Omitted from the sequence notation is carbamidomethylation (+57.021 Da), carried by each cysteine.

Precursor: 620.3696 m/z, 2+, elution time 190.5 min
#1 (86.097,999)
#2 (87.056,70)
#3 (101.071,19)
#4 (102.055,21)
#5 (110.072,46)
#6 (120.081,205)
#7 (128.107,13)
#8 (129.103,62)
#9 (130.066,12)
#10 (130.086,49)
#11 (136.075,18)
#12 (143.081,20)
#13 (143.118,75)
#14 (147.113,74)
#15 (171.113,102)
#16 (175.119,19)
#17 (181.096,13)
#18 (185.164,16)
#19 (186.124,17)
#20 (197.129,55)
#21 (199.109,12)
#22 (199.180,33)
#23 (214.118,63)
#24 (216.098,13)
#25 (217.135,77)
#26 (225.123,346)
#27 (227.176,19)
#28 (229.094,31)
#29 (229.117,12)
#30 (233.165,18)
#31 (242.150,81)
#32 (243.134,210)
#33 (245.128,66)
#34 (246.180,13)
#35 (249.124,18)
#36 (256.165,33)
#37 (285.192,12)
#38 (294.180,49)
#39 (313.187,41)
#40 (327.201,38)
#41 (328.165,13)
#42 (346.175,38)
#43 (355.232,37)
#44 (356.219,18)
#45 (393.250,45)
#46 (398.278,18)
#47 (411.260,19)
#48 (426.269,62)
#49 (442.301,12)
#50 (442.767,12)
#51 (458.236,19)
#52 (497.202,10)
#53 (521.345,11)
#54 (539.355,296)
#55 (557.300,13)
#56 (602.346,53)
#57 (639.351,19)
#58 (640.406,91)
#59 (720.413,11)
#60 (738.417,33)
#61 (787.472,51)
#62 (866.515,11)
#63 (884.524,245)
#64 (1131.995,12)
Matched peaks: 147.11 [y(1) +K]; 246.18 [y(2) +V]; 442.30 [y(4) +PV]; 539.36 [y(5) +P]; 640.41 [y(6) +T]; 787.47 [y(7) +F]; 884.52 [y(8) +P]; 442.77 [y(8)^2+]; 243.13 [b(2) +[Acetyl]-SI]; 356.22 [b(3) +L]; 129.10 [y(1)-H2O]; 130.09 [y(1)-NH3]; 866.52 [y(8)-H2O]; 225.12 [b(2)-H2O]; 102.06 [a(1)]; 171.11 [int TP-CO]; 181.10 [int TP-H2O]; 197.13 [int PV]; 199.11 [int TP]; 199.18 [int IL-CO]; 217.14 [int PF-CO]; 227.18 [int IL]; 245.13 [int PF]; 249.12 [int FT]; 294.18 [int PPV]; 328.17 [int PFT-H2O]; 346.18 [int PFT]; 393.25 [int PPVV]; 639.35 [int PFTPPV]; 86.10 [imm L/I]; 120.08 [imm F]
Rank 1: [Acetyl]-SILPFTPPVVK
Confidence: 99%
Chemical formula: C61H98N12O15; Precursor mass error: -2.3 ppm; Intensity explained: 77%; Backbone bonds with an ion: 8 of 10; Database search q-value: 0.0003

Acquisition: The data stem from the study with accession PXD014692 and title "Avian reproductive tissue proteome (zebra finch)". Sampled organism(s): Taeniopygia guttata. Enzymatic digestion was performed using trypsin. Fragment spectra were generated by HCD and measured on Q Exactive.